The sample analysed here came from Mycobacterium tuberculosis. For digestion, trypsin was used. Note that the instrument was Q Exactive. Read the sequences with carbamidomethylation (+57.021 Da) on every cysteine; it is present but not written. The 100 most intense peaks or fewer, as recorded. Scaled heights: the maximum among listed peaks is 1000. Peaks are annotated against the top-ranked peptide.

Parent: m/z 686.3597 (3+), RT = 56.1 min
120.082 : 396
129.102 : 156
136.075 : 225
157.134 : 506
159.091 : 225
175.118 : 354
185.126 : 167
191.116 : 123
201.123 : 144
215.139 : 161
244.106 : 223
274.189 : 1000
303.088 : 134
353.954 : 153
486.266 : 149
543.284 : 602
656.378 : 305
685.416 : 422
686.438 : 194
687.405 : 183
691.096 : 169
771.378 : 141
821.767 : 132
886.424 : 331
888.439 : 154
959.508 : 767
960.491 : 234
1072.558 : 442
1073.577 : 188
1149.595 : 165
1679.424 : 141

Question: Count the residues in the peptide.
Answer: Residues: 19.

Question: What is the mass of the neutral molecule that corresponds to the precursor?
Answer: 2056.057 Da, found by subtracting 1.00728 from the m/z and multiplying the difference by 3.

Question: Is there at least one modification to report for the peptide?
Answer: None.

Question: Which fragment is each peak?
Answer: 175.118 [y(1)], 274.189 [y(2)], 486.266 [y(4)], 543.284 [y(5)], 656.378 [y(6)], 886.424 [y(8)], 185.126 [b(2)], 959.508 [b(9)], 1072.558 [b(10)], 157.134 [a(2)], 201.123 [int. IS], 120.082 [Imm-F]

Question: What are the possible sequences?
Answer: AISFRPTADLVDDIGPDVR [confident]